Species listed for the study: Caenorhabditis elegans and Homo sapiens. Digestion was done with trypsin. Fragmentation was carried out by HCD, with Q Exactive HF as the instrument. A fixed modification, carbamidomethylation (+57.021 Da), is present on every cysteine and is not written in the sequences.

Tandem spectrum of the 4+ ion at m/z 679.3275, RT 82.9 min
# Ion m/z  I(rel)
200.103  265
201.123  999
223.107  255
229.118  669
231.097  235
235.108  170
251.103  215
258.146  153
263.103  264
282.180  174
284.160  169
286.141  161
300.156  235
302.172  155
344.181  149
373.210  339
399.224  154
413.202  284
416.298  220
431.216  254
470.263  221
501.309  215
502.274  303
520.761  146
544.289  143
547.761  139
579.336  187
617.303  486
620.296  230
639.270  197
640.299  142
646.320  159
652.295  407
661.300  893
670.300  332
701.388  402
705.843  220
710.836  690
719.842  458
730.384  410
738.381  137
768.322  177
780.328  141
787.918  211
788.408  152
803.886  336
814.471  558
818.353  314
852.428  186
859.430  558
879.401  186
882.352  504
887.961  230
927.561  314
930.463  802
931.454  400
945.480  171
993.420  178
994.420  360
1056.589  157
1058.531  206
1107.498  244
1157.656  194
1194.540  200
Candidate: NSLHM[Oxidation]GTIHSGSTVPAILNEM[Oxidation]ETDK
Estimated probability: 0.90
Other possibilities: none in contention
Modifications: oxidation on M5 and oxidation on M21
Calculated monoisotopic mass: 2713.2687 Da
Precursor mass error: +4.5 ppm
Share of listed intensity explained: 24%
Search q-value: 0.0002
Taxon: Caenorhabditis elegans
Observed mass: 2713.281 Da
Order taken from the database: N1-M5, G6-S10, G11-T13, P15-A16, M21-K25
Matched peaks:
ion	m/z
y5	639.270
y6	768.322
y7	882.352
y20^2	1058.531
b10^2	547.761
b13^2	670.300
b14^2	719.842
b16^2	803.886
y7-64	818.353
b13-18^2	661.300
b14-18^2	710.836
internal ILNE	470.263